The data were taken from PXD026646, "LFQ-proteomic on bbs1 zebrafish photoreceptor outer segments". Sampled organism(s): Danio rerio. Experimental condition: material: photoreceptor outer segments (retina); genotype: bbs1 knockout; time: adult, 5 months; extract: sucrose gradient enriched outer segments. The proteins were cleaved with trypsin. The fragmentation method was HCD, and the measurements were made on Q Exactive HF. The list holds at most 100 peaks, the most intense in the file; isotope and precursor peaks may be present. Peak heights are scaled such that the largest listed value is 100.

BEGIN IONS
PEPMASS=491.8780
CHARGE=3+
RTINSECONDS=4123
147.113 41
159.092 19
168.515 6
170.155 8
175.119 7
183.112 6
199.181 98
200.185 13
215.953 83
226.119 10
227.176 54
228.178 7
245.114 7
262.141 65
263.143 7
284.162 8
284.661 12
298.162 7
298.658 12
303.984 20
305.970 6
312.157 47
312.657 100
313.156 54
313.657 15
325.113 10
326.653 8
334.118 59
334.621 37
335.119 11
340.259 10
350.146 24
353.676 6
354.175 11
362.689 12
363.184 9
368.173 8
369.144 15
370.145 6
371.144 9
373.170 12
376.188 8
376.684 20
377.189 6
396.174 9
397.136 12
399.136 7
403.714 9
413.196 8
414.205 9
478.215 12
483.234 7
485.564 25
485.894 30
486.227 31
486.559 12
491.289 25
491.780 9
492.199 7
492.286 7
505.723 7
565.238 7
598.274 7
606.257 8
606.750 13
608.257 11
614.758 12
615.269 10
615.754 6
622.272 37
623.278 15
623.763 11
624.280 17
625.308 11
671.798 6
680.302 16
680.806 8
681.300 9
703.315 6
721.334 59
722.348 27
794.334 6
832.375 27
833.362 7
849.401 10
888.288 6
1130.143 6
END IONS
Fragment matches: y1 147.113, y2 262.141, y6 608.257, y7 794.334, b3 396.174, b5 680.302, b8++ 505.723, b10++ 606.750, y2-NH3 245.114, a3 368.173, imm W 159.092, y2 13C 263.143, b5 13C 681.300
Leading candidate: [Gln->pyro-Glu]-QFHFHWGSSDDK
Posterior probability: 99%
Modified residues: cyclisation to pyroglutamate on the N-terminus
Molecular formula: C68H84N18O20
Theoretical neutral mass: 1472.6109 Da
Matched intensity: 14%
Protein: Carbonic anhydrase (cahz, Q92051)
Organism: Danio rerio
Order not fixed by the main ion series: Q1-H3, F4-H5, G7-S8, S9-D10